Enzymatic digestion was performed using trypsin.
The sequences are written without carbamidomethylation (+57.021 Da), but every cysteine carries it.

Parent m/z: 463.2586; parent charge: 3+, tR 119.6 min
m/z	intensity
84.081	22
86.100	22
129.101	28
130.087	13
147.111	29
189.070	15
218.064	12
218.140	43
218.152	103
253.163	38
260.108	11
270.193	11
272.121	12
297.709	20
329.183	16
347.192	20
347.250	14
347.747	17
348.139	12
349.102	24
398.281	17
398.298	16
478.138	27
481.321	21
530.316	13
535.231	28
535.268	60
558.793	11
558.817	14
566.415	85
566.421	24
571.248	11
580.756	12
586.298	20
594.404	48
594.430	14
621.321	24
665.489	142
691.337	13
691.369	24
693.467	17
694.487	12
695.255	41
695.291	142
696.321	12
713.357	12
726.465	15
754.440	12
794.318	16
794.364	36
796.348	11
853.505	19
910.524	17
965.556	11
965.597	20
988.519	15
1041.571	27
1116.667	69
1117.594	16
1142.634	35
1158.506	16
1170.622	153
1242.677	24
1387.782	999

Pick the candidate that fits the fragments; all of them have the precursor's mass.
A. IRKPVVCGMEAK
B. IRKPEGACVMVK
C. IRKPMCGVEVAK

A

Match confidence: 0.99
Annotation: 147.111 y1 | 218.152 y2 | 347.192 y3 | 535.268 y5 | 695.291 y6 | 348.139 y6^2+ | 794.364 y7 | 270.193 b2 | 398.281 b3 | 594.404 b5 | 297.709 b5^2+ | 693.467 b6 | 347.250 b6^2+ | 853.505 b7 | 910.524 b8 | 1041.571 b9 | 1170.622 b10 | 621.321 b11^2+ | 129.101 y1-H2O | 130.087 y1-NH3 | 329.183 y3-H2O | 253.163 b2-NH3 | 566.415 a5 | 665.489 a6 | 349.102 internal-CGM | 478.138 internal-CGME | 481.321 internal-RKPV | 84.081 immonium K-NH3